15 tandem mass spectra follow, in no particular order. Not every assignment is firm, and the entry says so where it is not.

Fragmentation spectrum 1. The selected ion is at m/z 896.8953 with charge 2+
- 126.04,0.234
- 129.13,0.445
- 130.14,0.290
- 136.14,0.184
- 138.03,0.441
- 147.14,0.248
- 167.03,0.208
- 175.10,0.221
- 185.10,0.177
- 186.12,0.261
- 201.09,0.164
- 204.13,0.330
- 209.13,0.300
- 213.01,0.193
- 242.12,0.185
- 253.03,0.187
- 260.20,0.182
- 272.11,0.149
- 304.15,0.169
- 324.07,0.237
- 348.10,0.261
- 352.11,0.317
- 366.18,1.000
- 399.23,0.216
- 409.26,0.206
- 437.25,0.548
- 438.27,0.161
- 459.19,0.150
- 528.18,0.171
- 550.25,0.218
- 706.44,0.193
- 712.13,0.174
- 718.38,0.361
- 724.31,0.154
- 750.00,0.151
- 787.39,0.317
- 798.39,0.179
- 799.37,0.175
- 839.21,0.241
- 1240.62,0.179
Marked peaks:
147.14 y1 +K
260.20 y2 +I
718.38 y6
366.18 b3 +LDH
437.25 b4 +A
550.25 b5 +L
724.31 b7 +SS
129.13 y1-H2O
242.12 y2-H2O
787.39 y7-H3PO4
348.10 b3-H2O
706.44 b7-H2O
201.09 a2
409.26 a4
438.27 b4 M+1
Ranked matches:
  LDHALSSPSS(ph)PCEEIK | 0.70
  LDHALSSPS(ph)SPCEEIK | 0.20
Same sequence; the site is what is uncertain.

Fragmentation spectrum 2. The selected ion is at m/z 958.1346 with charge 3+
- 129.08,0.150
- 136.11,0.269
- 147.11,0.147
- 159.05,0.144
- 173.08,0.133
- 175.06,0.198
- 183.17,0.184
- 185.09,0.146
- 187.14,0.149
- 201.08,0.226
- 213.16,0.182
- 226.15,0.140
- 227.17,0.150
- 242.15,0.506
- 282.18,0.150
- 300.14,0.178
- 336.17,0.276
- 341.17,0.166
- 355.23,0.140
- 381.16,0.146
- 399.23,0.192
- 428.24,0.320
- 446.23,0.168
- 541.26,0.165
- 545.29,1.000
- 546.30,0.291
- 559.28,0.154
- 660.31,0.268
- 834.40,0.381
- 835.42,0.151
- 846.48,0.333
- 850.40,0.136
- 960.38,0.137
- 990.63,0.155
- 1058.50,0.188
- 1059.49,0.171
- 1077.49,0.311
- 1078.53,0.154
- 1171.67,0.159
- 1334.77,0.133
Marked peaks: nothing assigned
Ranked matches: no peptide assigned

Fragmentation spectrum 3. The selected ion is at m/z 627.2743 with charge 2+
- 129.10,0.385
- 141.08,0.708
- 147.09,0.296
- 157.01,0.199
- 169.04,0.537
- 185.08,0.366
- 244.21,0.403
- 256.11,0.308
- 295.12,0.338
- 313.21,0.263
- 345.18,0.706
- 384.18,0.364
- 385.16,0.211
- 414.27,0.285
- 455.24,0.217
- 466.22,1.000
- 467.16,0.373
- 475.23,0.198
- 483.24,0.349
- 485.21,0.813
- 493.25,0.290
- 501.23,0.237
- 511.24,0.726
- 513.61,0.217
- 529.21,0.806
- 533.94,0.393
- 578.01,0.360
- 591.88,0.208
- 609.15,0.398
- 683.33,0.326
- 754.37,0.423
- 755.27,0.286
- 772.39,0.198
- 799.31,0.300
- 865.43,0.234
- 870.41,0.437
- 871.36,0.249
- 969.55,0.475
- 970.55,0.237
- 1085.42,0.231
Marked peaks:
147.09 y1 +K
345.18 y3 +PT
799.31 y7
870.41 y8 +A
1085.42 y10 +SQ
591.88 y11²⁺ +P
169.04 b2 +AP
256.11 b3 +S
384.18 b4 +Q
455.24 b5 +A
129.10 y1-H2O
414.27 y4-H3PO4
501.23 y5-H3PO4
772.39 y8-H3PO4
141.08 a2
578.01 parent-H3PO4²⁺
871.36 y8 M+1
Ranked matches:
  APSQAAESS(ph)PTK | 0.85
  APSQAAES(ph)SPTK | 0.10
Same sequence; the site is what is uncertain.
Residues the ladder does not order: A6-S9, P10-T11

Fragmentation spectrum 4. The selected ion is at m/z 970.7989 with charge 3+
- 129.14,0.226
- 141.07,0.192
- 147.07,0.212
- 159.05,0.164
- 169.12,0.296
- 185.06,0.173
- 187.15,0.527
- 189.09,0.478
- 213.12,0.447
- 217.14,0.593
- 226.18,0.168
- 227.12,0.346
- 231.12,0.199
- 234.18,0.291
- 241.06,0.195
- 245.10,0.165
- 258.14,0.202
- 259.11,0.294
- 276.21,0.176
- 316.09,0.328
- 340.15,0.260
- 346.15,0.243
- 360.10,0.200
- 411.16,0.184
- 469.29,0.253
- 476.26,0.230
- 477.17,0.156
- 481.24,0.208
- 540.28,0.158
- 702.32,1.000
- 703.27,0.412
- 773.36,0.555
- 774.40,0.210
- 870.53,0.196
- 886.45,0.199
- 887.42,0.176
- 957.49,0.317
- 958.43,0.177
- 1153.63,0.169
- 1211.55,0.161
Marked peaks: nothing assigned
Ranked matches: not identified

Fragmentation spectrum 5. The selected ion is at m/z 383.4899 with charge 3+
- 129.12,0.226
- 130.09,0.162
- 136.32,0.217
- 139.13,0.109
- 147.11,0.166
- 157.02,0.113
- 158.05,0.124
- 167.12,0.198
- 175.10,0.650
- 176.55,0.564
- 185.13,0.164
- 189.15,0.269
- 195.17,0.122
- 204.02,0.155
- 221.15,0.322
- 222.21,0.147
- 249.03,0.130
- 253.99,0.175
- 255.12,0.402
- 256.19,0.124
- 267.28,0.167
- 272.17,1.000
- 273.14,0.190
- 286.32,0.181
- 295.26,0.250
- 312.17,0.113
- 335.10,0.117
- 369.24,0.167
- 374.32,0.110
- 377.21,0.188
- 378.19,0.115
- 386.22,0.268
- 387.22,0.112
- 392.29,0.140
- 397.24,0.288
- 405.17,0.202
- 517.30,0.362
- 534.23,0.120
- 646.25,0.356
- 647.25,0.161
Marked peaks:
175.10 y1 +R
272.17 y2 +P
386.22 y3 +N
517.30 y4 +M
646.25 y5 +E
392.29 y6²⁺ +H
158.05 y1-NH3
369.24 y3-NH3
167.12 b2-H3PO4
405.17 b4-H3PO4
534.23 b5-H3PO4
647.25 y5 M+1
Ranked matches:
  S(ph)PTHEMNPR | 0.75
  SPT(ph)HEMNPR | 0.25
Same sequence; the site is what is uncertain.

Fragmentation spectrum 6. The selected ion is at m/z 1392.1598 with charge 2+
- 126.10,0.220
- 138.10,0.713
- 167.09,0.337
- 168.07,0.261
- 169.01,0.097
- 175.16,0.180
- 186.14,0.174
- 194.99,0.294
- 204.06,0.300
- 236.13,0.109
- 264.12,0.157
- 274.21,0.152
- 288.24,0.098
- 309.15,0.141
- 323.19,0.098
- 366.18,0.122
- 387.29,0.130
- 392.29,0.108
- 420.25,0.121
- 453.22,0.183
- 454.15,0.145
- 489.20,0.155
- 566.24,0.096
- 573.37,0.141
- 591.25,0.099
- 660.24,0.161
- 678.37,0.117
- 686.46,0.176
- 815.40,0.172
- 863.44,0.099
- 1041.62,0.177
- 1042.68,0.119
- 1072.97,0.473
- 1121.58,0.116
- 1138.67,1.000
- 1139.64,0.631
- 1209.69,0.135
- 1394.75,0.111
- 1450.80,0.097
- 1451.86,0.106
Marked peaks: nothing assigned
Ranked matches: not identified

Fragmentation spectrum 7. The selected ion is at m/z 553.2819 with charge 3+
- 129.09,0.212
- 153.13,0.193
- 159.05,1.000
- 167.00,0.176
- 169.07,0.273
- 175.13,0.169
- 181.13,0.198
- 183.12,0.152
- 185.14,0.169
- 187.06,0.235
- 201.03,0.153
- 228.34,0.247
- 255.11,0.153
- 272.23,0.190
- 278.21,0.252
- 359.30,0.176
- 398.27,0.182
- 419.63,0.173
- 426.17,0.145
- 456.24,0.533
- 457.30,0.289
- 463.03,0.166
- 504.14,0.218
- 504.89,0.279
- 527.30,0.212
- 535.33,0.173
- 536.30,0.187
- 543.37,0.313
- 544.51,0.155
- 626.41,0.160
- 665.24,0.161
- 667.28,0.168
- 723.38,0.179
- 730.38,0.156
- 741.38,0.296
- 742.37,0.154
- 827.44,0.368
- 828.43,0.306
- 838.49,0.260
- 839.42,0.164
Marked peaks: nothing assigned
Ranked matches: none found

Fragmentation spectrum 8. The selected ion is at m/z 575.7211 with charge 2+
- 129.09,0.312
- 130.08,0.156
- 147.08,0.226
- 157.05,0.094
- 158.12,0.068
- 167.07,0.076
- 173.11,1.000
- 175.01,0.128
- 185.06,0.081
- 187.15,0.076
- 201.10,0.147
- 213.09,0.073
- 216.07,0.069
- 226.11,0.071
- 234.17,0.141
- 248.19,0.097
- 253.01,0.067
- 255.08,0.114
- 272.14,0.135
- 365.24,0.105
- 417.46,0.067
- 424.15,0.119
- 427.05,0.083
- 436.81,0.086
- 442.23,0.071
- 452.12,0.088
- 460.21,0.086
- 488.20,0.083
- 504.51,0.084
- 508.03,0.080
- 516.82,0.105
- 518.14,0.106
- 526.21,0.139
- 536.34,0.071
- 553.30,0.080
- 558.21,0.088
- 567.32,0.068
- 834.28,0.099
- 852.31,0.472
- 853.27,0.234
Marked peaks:
147.08 y1 +K
234.17 y2 +S
365.24 y3 +M
553.30 y5 +ST
201.10 b2 +TV
129.09 y1-H2O
216.07 y2-H2O
536.34 y5-NH3
852.31 y8-H3PO4
173.11 a2
853.27 y8-H3PO4 M+1
Ranked matches:
  TVDS(ph)DSTMSK | 0.75
  TVDSDS(ph)TMSK | 0.15
  TVDSDST(ph)MSK | 0.10
Same sequence; the site is what is uncertain.

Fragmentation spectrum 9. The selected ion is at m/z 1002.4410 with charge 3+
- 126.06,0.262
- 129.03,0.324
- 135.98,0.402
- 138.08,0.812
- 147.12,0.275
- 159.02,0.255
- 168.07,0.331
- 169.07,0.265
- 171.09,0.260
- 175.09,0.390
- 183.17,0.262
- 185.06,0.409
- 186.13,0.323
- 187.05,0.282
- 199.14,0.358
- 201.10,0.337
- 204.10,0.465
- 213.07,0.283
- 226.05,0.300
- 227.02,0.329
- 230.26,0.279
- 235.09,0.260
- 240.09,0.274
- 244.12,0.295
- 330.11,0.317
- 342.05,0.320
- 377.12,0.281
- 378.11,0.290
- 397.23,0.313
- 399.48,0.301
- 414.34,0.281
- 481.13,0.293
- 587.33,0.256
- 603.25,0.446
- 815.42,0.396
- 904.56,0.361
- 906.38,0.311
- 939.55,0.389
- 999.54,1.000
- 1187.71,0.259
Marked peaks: nothing assigned
Ranked matches: no reliable match

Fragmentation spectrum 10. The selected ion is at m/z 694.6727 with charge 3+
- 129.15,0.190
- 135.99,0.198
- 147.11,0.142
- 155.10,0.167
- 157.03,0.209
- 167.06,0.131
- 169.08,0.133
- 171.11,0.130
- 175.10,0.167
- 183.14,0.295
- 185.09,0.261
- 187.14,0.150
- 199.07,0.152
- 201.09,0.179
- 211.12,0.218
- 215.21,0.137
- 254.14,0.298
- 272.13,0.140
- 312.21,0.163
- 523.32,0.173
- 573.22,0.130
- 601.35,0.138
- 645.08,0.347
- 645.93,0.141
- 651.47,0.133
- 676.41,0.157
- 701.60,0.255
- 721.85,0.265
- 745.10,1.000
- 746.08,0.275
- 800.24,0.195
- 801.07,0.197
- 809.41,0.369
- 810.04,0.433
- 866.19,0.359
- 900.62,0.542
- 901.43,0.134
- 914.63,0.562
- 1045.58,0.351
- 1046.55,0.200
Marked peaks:
175.10 y1 +R
1045.58 y10
523.32 y10²⁺
601.35 y11²⁺ +R
645.08 y12²⁺ +S
701.60 y13²⁺ +L
809.41 y15²⁺ +ES
866.19 y16²⁺ +L
185.09 b2 +SP
900.62 y17-H3PO4²⁺
167.06 b2-H2O
254.14 b3-H3PO4
157.03 a2 or y1-H2O
651.47 y6 or b12-NH3²⁺
745.10 y14²⁺ or b14²⁺
1046.55 y10 M+1
Ranked matches:
  SPS(ph)LESLSRPPSLGFGNTR | 0.70
  S(ph)PSLESLSRPPSLGFGNTR | 0.25
Same sequence; the site is what is uncertain.

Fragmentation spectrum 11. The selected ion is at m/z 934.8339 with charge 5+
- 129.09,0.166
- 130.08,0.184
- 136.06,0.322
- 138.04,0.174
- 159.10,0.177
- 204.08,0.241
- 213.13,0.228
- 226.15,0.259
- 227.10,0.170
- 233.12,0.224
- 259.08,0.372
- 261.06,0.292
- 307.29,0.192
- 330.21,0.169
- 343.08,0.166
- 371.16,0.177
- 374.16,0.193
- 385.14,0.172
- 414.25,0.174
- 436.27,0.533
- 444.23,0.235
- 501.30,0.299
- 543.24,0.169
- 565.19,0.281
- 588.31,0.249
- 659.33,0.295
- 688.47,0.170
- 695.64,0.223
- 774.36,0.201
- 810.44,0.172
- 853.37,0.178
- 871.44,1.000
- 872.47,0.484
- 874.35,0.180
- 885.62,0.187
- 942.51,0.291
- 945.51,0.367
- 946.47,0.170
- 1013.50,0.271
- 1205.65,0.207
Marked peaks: nothing assigned
Ranked matches: no reliable match

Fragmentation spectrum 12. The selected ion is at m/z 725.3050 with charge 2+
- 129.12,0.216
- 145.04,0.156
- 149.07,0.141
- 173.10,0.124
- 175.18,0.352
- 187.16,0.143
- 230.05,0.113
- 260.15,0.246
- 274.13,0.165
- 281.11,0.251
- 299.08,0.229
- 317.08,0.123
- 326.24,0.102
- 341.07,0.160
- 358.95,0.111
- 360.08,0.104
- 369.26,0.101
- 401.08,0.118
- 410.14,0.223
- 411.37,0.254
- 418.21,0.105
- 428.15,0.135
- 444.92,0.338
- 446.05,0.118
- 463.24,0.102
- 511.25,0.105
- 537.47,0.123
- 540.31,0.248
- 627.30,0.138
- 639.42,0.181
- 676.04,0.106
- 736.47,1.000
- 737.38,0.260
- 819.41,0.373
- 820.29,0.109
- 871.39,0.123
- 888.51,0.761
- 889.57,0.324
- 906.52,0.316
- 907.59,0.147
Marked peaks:
175.18 y1 +R
274.13 y2 +V
411.37 y3 +H
540.31 y4 +E
639.42 y5 +V
736.47 y6 +P
145.04 b2 +SG
260.15 b3 +D
317.08 b4 +G
819.41 y7-H3PO4
906.52 y8-H3PO4
299.08 b4-H2O
428.15 b5-H2O
418.21 a5
737.38 y6 M+1
820.29 y7-H3PO4 M+1
907.59 y8-H3PO4 M+1
Ranked matches:
  SGDGEST(ph)PVEHVR | 0.95
Residues the ladder does not order: S1-G2, E5-T7

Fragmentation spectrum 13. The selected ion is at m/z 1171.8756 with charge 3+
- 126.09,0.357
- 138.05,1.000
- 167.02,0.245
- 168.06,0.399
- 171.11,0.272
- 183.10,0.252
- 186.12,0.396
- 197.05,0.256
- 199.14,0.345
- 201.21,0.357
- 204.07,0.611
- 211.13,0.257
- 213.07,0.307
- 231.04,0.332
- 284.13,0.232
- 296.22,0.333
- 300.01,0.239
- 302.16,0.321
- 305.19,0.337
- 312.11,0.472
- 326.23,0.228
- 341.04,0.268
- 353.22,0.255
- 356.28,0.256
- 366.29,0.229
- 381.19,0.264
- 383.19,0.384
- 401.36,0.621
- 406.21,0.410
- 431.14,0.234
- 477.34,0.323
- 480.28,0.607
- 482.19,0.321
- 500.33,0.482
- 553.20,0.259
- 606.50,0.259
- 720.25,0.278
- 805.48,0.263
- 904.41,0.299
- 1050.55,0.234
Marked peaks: nothing assigned
Ranked matches: unidentified

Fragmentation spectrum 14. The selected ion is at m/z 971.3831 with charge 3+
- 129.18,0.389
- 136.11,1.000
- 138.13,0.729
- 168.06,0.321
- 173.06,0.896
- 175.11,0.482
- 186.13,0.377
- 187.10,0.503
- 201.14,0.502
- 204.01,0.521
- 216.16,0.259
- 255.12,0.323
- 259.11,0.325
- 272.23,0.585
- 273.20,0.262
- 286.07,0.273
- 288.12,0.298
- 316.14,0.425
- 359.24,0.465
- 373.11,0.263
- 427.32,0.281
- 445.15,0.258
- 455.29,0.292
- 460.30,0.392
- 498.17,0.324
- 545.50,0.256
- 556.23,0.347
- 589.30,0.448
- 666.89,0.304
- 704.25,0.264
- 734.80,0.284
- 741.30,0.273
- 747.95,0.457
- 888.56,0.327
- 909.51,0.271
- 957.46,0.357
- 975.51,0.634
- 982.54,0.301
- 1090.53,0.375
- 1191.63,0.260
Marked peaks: nothing assigned
Ranked matches: no peptide assigned

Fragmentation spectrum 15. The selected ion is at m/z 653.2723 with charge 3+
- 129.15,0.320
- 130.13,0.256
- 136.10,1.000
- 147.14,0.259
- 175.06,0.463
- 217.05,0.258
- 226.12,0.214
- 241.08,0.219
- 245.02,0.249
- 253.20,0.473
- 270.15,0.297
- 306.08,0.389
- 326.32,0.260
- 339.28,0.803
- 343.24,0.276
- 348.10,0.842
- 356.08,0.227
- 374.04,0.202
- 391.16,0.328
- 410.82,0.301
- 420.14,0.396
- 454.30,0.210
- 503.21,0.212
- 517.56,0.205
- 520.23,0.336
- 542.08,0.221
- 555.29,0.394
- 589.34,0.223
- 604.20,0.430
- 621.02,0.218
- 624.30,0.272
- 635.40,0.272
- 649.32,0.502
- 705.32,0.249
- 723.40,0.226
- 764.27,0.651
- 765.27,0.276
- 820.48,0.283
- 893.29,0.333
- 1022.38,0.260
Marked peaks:
175.06 y1 +R
391.16 y3 +SE
520.23 y4 +E
649.32 y5 +E
764.27 y6 +D
893.29 y7 +E
1022.38 y8 +E
270.15 b2 +LR
454.30 b4 +PS
555.29 b5 +T
624.30 b6-H3PO4
705.32 b6-NH3
723.40 b7-H3PO4
420.14 b8-H3PO4²⁺
339.28 a3
621.02 parent-H3PO4³⁺
765.27 y6 M+1
Ranked matches:
  LRPSTS(ph)VDEEDEESER | 0.60
  LRPST(ph)SVDEEDEESER | 0.25
  LRPS(ph)TSVDEEDEESER | 0.10
Same sequence; the site is what is uncertain.

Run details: Origin (species): Mus musculus. For these measurements the instrument was Orbitrap Fusion Lumos. The fragment scans are low resolution (about ±0.5 m/z).